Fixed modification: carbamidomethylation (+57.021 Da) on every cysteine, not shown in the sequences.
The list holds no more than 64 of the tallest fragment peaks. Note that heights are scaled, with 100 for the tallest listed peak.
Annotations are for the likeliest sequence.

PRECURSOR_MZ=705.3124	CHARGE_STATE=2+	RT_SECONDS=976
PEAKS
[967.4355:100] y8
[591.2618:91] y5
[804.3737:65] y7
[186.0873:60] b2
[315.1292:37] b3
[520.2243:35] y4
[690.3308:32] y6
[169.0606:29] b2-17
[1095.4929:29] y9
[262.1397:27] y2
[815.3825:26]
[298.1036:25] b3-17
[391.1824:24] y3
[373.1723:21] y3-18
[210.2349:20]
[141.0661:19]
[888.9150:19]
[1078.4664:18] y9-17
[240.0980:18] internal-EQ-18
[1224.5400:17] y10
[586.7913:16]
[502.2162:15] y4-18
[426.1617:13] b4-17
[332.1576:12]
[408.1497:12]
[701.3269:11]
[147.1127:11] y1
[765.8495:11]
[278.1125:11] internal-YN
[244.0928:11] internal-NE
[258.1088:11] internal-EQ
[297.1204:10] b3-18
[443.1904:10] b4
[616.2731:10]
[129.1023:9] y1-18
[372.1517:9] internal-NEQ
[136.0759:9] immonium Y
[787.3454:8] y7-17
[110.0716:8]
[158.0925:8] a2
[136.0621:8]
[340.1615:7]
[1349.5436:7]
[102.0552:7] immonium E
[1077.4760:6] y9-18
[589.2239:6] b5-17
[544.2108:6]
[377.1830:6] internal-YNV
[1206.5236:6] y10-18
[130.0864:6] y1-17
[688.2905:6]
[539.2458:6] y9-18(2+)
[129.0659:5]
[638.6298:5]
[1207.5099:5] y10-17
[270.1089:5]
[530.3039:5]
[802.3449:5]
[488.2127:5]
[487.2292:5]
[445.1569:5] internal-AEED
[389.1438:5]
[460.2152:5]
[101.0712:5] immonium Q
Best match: ANEQYNVAEEDK (99%)
Mods: none; Mass error: -0.3 ppm; Matched intensity: 77%; Bond coverage: 10 of 11; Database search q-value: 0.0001; Protein's organism: Toxoplasma gondii; Neutral mass: 1408.610 Da; Order taken from the database: A1-N2

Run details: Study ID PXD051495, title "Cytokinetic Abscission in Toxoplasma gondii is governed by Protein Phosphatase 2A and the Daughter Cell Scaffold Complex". In terms of species, the sample is from Toxoplasma gondii. Parasite lysates immunoprecipitated with anti-Ty or anti-myc on protein A beads; iST kit (IP) or urea/trypsin in-solution digestion (input); nanoLC C18 90 min gradient, Q Exactive HF, data-dependent HCD. The protein sample was treated with trypsin for digestion. Instrument used: Q Exactive HF.